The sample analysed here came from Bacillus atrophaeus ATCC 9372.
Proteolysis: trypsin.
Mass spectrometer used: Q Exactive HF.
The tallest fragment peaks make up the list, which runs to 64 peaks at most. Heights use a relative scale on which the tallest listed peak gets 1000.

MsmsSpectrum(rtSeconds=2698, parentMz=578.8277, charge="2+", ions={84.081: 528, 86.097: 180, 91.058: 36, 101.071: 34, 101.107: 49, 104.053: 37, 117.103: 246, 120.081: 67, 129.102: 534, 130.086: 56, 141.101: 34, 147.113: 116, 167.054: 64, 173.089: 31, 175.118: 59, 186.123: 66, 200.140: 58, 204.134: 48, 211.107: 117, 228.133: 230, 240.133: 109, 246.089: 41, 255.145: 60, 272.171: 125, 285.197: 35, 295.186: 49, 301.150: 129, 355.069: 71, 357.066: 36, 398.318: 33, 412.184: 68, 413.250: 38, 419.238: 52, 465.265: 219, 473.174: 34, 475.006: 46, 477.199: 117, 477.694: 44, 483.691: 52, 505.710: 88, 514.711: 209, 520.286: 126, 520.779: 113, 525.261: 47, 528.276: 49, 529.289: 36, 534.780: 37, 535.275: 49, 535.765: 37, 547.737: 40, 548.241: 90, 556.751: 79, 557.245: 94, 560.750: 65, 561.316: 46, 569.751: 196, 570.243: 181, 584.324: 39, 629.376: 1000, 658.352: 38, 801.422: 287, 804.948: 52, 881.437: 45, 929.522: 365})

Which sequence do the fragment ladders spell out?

The precursor m/z of 578.8277 at charge 2+ translates to a neutral mass of 1155.641 Da.

Here is the y series, read from the C-terminus and starting from water plus a proton (19.018):
y1 175.118: +156.100 = R
y2 272.171: +97.053 = P
y3 419.238: +147.067 = F
y5 629.376: +210.138 = a gap, perhaps L/I + P
y7 801.422: +172.046 = a gap, perhaps D + G
y8 929.522: +128.100 = K
What remains between the final y ion and the whole peptide (MH+)? 227.13 = a gap, perhaps A + R, or L/I + N, or Q + V

b series, N-terminal end first, starting from the mass of a proton (1.007):
b2 228.133: +227.126 = a gap, perhaps A + R, or L/I + N, or Q + V
b4 413.250: +185.117 = a gap, perhaps G + K
b5 528.276: +115.026 = D

The complement of y 801.422 lies 57.02 from b 413.250: G

Combined: (227.126 Da)KGD(210.138 Da)FPR. These steps give only the mass of each gap.

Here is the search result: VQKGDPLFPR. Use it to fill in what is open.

227.126 = VQ (calculated 227.127)
210.138 = PL (calculated 210.137)
Peptide mass: 1155.640 Da (calculated).

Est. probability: 99%
Interpreted peaks: 84.081: K-NH3 immonium; 86.097: L/I immonium; 101.071: Q immonium; 101.107: K immonium; 120.081: F immonium; 175.118: y1; 186.123: int. KG; 200.140: a2; 211.107: b2-NH3; 228.133: b2; 255.145: y2-NH3; 272.171: y2; 301.150: int. KGD; 413.250: b4; 419.238: y3; 465.265: y8++; 520.286: y9-H2O++; 520.779: y9-NH3++; 528.276: b5; 529.289: y9++; 629.376: y5; 801.422: y7; 929.522: y8